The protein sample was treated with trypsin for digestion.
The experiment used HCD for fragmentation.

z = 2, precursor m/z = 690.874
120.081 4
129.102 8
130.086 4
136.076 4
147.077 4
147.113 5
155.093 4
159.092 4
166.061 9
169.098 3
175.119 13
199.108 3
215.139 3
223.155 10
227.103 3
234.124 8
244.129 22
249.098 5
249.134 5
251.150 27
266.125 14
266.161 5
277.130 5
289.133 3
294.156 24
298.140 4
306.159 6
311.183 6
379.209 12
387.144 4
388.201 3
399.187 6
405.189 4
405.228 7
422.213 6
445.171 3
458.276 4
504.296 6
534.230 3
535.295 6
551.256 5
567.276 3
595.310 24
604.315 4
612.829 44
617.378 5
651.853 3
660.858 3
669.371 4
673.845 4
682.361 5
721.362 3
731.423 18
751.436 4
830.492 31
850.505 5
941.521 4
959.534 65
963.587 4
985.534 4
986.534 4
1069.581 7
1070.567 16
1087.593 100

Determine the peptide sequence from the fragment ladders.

The precursor at m/z 690.874 with charge 2+ has a neutral mass of 1379.733 Da.

In the y series, reading runs from the C-terminus and begins at water plus a proton (19.018):
y1 175.119: +156.101 = R
y2 306.159: +131.040 = M
y3 405.228: +99.069 = V
y4 504.296: +99.068 = V
y5 617.378: +113.082 = L/I
y6 731.423: +114.045 = N
y7 830.492: +99.069 = V
y8 959.534: +129.042 = E
y9 1087.593: +128.059 = Q
Remainder from the last y ion to MH+: 293.15 = a mass that would fit H + R

b ladder from the N-terminus, baseline proton = 1.007:
b2 294.156: +293.149 = a mass that would fit H + R
b3 422.213: +128.057 = Q
b4 551.256: +129.043 = E

Sequence with mass gaps: (293.149 Da)QEVNLVVMR. I and L are not distinguished.

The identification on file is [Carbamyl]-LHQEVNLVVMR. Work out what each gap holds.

293.149: [Carbamyl]-LH, 293.149 by calculation
Peptide mass: 1379.734 Da (calculated).

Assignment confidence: 99%
Assignments: 129.102 (a1+), 175.119 (y1+), 266.125 (internal-HQ), 266.161 (a2+), 289.133 (y2-NH3+), 294.156 (b2+), 306.159 (y2+), 388.201 (y3-NH3+), 405.189 (b3-NH3+), 405.228 (y3+), 422.213 (b3+), 504.296 (y4+), 534.230 (b4-NH3+), 535.295 (y9-H2O++), 551.256 (b4+), 595.310 (b10-NH3++), 604.315 (y10-NH3++), 612.829 (y10++), 617.378 (y5+), 682.361 (parent-NH3++), 731.423 (y6+), 830.492 (y7+), 941.521 (y8-H2O+), 959.534 (y8+), 1069.581 (y9-H2O+), 1070.567 (y9-NH3+), 1087.593 (y9+)